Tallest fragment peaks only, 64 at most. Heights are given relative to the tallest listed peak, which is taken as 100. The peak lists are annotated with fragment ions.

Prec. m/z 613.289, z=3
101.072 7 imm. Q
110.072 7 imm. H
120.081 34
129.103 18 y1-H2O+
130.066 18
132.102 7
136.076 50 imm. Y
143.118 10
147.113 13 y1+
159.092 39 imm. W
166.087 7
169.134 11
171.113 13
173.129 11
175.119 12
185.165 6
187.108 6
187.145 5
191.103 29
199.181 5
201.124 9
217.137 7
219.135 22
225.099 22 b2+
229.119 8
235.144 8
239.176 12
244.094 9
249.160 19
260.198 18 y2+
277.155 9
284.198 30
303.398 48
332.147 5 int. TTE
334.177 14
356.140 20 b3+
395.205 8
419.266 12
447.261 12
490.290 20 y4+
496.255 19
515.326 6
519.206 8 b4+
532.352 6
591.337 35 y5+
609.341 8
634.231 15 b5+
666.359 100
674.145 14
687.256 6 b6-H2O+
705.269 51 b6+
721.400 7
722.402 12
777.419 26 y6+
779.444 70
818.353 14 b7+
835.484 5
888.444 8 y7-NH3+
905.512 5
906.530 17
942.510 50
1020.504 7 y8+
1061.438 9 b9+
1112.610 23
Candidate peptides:
* SHMYDALDQWTTELK (prob. 0.99)
Modified residues: none; Matched intensity: 35%; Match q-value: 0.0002; Species: Drosophila melanogaster; Order taken from the database: S1-H2, D8-Q9, T12-E13
Looks chimeric with: LGLYLGLTGYR, charge 2, m/z 613.35; its peaks: b2+ 171.113, y1+ 175.119, b3+ 284.198, y3+ 395.205, b4+ 447.261, y4+ 496.255, y5+ 609.341, y6+ 666.359, y7+ 779.444, y8+ 942.510, y10+ 1112.610

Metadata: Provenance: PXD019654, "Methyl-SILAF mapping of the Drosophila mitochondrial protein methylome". The sample derives from Drosophila melanogaster. Peptides were produced with trypsin as the protease. The method of fragmentation was HCD.